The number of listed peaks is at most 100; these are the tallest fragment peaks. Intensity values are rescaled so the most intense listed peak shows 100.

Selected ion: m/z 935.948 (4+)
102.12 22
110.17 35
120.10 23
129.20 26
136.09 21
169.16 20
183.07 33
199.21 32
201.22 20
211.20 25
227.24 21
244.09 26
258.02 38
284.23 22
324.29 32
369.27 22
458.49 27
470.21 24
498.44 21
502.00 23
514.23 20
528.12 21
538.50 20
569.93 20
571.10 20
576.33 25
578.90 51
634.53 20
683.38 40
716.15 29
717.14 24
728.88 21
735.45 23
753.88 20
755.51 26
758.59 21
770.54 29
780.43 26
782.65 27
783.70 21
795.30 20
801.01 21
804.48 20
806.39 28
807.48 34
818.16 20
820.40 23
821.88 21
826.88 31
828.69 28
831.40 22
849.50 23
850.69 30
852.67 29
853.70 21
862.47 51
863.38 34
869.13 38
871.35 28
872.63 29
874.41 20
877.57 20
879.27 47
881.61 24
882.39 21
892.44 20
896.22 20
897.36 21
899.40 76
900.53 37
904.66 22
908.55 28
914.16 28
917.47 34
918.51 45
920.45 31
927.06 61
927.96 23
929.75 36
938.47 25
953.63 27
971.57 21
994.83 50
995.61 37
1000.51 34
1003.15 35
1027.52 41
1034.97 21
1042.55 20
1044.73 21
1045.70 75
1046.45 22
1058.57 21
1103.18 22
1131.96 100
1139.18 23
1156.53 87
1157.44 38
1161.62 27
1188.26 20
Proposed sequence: (+42.01)-AGLRNESEQEPLLGDTPGSREWDILETEEHYK
Estimated confidence: confident
Modifications: acetylation on the N-terminus | Molecular formula: C161H246N44O59 | Explained intensity: 30% | Bond coverage: 14 of 31 | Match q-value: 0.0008 | Neutral mass: 3739.763 Da
Assigned peaks: imm. H = 110.17, imm. Y = 136.09, b3 = 284.23, b9++ = 514.23, y4 = 576.33, b10++ = 578.90, b6 = 683.38, b7 = 770.54, y6 = 806.39, y22+++ = 862.47, b8 = 899.40, b8 iso1 = 900.53, y16++ = 994.83, b9 = 1027.52, y17++ = 1045.70, y18++ = 1103.18, y19++ = 1131.96, b10 = 1156.53, b10 iso1 = 1157.44, y9 = 1161.62, y20++ = 1188.26

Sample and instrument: Sample conditions: run type: standard; material: synthetic tryptic peptide pool. The instrument in this experiment was Orbitrap Fusion ETD; ions were fragmented by HCD. MS2 resolution: low (0.5 m/z tolerance). Material: synthetic peptides.